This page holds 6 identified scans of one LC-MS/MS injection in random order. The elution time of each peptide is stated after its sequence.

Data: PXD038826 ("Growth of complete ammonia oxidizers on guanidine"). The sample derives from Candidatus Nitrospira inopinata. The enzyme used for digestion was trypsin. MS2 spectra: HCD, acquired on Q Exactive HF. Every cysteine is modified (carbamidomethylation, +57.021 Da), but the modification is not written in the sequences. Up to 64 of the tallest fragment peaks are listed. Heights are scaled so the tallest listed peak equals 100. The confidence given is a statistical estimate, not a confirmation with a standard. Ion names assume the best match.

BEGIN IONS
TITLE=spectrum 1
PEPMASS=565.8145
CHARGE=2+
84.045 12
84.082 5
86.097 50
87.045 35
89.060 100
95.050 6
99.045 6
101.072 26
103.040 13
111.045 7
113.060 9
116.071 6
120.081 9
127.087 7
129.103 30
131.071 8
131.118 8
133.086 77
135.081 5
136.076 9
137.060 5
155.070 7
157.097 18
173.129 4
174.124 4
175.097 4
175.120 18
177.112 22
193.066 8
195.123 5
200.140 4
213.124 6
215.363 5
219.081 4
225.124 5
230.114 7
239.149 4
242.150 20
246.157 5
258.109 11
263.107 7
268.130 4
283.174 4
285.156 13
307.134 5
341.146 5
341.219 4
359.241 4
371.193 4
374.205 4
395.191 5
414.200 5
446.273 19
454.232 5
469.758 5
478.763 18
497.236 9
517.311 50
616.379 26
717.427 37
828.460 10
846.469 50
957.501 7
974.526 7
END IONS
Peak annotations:
- 175.120: y1 +R
- 246.157: y2 +A
- 359.241: y3 +L
- 446.273: y4 +S
- 517.311: y5 +A
- 616.379: y6 +V
- 717.427: y7 +T
- 846.469: y8 +E
- 974.526: y9 +Q
- 157.097: b1 +[Carbamyl]-L
- 285.156: b2 +Q
- 414.200: b3 +E
- 828.460: y8-H2O
- 957.501: y9-NH3
- 478.763: y9-H2O++
- 268.130: b2-NH3
- 497.236: b4-H2O
- 129.103: a1
- 230.114: internal QE-CO
- 258.109: internal QE
- 84.045: immonium E-H2O
- 86.097: immonium L/I
- 101.072: immonium Q
Assignment: [Carbamyl]-LQETVASLAR, probability 90%
Eluted at 79.5 min

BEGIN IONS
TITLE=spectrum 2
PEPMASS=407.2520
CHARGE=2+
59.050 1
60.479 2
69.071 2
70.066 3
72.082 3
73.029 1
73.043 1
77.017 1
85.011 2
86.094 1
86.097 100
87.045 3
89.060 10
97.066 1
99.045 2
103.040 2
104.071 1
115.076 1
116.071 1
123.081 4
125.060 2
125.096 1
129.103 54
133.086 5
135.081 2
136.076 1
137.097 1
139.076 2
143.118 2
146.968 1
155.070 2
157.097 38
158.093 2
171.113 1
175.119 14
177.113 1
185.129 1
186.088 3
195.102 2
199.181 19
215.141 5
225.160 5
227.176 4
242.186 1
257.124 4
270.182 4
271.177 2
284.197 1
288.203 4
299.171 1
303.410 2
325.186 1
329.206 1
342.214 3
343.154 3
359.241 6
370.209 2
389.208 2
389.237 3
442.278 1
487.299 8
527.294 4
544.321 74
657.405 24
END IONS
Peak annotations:
- 175.119: y1 +R
- 288.203: y2 +L
- 359.241: y3 +A
- 487.299: y4 +Q
- 544.321: y5 +G
- 657.405: y6 +I
- 329.206: y6++
- 157.097: b1 +[Carbamyl]-L
- 270.182: b2 +I
- 158.093: y1-NH3
- 271.177: y2-NH3
- 342.214: y3-NH3
- 527.294: y5-NH3
- 129.103: a1
- 242.186: a2
- 143.118: internal IG-CO
- 171.113: internal IG
- 185.129: internal AL
- 186.088: internal GQ
- 257.124: internal GQA
- 299.171: internal IGQ
- 370.209: internal IGQA
- 86.097: immonium L/I
Assignment: [Carbamyl]-LIGQALR, probability 90%
Eluted at 73.0 min

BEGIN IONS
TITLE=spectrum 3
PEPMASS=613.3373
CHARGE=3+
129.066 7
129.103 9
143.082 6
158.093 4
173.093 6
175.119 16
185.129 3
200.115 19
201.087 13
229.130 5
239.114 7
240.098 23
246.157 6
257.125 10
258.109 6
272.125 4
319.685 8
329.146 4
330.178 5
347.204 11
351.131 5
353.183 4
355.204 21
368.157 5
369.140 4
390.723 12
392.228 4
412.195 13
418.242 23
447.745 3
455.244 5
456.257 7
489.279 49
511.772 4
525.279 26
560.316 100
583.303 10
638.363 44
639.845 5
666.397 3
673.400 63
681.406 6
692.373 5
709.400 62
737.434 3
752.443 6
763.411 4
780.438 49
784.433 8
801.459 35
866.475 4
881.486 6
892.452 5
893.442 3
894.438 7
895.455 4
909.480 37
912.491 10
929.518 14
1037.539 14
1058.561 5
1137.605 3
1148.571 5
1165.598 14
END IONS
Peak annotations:
- 175.119: y1 +R
- 246.157: y2 +A
- 347.204: y3 +T
- 418.242: y4 +A
- 489.279: y5 +A
- 560.316: y6 +A
- 673.400: y7 +L
- 801.459: y8 +Q
- 929.518: y9 +Q
- 1058.561: y10 +E
- 200.115: b1 +[Carbamyl]-R
- 412.195: b3 +PD
- 525.279: b4 +L
- 638.363: b5 +L
- 319.685: b5++
- 709.400: b6 +A
- 355.204: b6++
- 780.438: b7 +A
- 390.723: b7++
- 909.480: b8 +E
- 455.244: b8++
- 1037.539: b9 +Q
- 1165.598: b10 +Q
- 583.303: b10++
- 639.845: b11++ +L
- 158.093: y1-NH3
- 229.130: y2-NH3
- 330.178: y3-NH3
- 784.433: y8-NH3
- 392.228: y8-H2O++
- 912.491: y9-NH3
- 456.257: y9-H2O++
- 692.373: b6-NH3
- 763.411: b7-NH3
- 892.452: b8-NH3
- 1148.571: b10-NH3
- 681.406: a6
- 752.443: a7
- 881.486: a8
- 1137.605: a10
- 143.082: internal AA
- 173.093: internal AT
- 185.129: internal LA
- 201.087: internal AE
- 240.098: internal EQ-H2O
- 257.125: internal QQ
- 258.109: internal EQ
- 272.125: internal AAE
- 329.146: internal AEQ
Assignment: [Carbamyl]-RPDLLAAEQQLAAATAR, probability 85%; else other, probability 15%
Eluted at 90.6 min

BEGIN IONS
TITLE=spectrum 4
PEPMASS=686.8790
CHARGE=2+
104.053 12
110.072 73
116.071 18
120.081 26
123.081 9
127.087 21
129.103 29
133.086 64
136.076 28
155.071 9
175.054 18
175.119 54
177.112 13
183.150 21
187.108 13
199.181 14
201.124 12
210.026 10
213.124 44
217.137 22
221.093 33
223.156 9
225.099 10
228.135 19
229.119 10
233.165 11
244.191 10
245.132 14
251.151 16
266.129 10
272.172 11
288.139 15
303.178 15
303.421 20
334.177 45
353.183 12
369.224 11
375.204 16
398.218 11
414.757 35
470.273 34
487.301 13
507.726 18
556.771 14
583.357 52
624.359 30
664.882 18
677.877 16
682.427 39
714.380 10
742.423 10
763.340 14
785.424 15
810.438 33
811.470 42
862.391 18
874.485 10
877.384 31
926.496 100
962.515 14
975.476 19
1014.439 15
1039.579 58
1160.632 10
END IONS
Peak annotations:
- 116.071: y1 +P
- 213.124: y2 +P
- 369.224: y3 +R
- 470.273: y4 +T
- 583.357: y5 +I
- 682.427: y6 +V
- 811.470: y7 +E
- 926.496: y8 +D
- 1039.579: y9 +I
- 221.093: b2 +YG
- 334.177: b3 +I
- 1160.632: b10
- 677.877: p-H2O++
- 136.076: immonium Y
Assignment: YGIIDEVITRPP, probability 99%
Eluted at 91.7 min

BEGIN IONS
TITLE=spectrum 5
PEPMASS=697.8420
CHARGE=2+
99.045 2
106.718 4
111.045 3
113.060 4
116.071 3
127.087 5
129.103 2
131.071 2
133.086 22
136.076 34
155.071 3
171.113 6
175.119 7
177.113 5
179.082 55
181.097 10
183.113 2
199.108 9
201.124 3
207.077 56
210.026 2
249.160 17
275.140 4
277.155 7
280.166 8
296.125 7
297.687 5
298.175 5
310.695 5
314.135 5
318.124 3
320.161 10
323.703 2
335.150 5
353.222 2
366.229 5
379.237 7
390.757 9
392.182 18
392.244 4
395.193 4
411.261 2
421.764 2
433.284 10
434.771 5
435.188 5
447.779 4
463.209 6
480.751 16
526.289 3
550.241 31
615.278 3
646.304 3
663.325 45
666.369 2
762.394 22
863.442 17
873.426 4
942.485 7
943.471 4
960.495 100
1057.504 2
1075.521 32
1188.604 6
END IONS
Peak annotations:
- 175.119: y1 +R
- 335.150: y2 +C
- 463.209: y3 +Q
- 550.241: y4 +S
- 663.325: y5 +L
- 762.394: y6 +V
- 863.442: y7 +T
- 960.495: y8 +P
- 480.751: y8++
- 1075.521: y9 +D
- 1188.604: y10 +I
- 207.077: b1 +[Carbamyl]-Y
- 320.161: b2 +I
- 435.188: b3 +D
- 318.124: y2-NH3
- 646.304: y5-NH3
- 942.485: y8-H2O
- 943.471: y8-NH3
- 1057.504: y9-H2O
- 615.278: b5-H2O
- 179.082: a1
- 171.113: internal PT-CO
- 181.097: internal PT-H2O
- 183.113: internal TV-H2O
- 199.108: internal PT
- 201.124: internal TV
- 280.166: internal PTV-H2O
- 296.125: internal DPT-H2O
- 298.175: internal PTV
- 314.135: internal DPT
- 411.261: internal PTVL
- 136.076: immonium Y
Assignment: [Carbamyl]-YIDPTVLSQCR, probability 90%
Eluted at 64.4 min

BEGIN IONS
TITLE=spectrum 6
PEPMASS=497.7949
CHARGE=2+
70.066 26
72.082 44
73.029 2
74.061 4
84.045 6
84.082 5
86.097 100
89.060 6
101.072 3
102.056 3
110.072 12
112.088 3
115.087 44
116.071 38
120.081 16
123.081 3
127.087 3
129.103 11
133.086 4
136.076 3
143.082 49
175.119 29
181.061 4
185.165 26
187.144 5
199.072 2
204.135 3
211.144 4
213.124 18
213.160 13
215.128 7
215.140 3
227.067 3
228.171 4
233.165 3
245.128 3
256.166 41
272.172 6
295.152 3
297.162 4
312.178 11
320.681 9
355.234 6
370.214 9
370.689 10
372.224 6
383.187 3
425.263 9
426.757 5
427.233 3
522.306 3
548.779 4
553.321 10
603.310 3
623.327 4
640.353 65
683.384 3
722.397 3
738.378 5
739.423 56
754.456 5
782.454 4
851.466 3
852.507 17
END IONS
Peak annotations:
- 175.119: y1 +R
- 312.178: y2 +H
- 425.263: y3 +L
- 553.321: y4 +Q
- 640.353: y5 +S
- 320.681: y5++
- 739.423: y6 +V
- 370.214: y6++
- 852.507: y7 +I
- 426.757: y7++
- 143.082: b1 +[Carbamyl]-V
- 256.166: b2 +I
- 355.234: b3 +V
- 295.152: y2-NH3
- 623.327: y5-NH3
- 722.397: y6-NH3
- 115.087: a1
- 228.171: a2
- 185.165: internal IV-CO
- 213.160: internal IV
- 72.082: immonium V
- 84.045: immonium Q-NH3
- 86.097: immonium L/I
- 101.072: immonium Q
- 110.072: immonium H
- 112.088: immonium R-NH3
Assignment: [Carbamyl]-VIVSQLHR, probability 85%; else other, probability 15%
Eluted at 89.1 min